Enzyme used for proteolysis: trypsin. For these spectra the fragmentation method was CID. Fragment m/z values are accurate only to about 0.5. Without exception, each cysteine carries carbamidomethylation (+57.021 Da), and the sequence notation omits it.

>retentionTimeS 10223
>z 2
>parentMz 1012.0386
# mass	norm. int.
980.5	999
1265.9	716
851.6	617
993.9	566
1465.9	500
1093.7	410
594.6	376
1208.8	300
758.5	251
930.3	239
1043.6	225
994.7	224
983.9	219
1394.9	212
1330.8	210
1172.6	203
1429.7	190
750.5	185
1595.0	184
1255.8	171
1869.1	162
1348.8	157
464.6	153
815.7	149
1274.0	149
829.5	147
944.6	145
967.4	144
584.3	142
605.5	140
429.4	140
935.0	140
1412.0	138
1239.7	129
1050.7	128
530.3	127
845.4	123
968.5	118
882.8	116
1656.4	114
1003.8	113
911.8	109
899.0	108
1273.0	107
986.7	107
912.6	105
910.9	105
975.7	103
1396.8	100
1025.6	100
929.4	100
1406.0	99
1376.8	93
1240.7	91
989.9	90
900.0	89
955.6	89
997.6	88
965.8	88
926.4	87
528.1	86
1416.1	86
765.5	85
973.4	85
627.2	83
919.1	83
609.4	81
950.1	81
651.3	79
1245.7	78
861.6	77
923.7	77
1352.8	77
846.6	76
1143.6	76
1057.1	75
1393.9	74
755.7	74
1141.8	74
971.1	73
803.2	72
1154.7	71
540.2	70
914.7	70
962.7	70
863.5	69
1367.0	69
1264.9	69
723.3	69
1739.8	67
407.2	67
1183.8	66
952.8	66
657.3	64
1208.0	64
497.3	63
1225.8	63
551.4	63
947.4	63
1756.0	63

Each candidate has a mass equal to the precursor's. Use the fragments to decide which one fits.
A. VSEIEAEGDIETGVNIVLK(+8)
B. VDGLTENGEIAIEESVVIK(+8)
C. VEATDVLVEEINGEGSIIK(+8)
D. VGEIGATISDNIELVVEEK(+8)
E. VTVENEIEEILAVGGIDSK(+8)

The answer is A. b and y ions matched: 24 for A, 4 for B, 3 for C, 4 for D and 9 for E.

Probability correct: 0.99
Interpreted peaks: 429.4 -> b4, 530.3 -> a5, 540.2 -> b5-H2O, 594.6 -> y5, 750.5 -> y7, 758.5 -> b7, 815.7 -> b8, 851.6 -> y8, 919.1 -> y17(2+), 930.3 -> b9, 980.5 -> y9, 1025.6 -> b10-H2O, 1043.6 -> b10, 1093.7 -> y10, 1154.7 -> b11-H2O, 1172.6 -> b11, 1208.8 -> y11, 1245.7 -> a12, 1255.8 -> b12-H2O, 1265.9 -> y12, 1330.8 -> b13, 1376.8 -> y13-H2O, 1394.9 -> y13, 1429.7 -> b14, 1465.9 -> y14, 1595.0 -> y15, 1756.0 -> b17, 1869.1 -> b18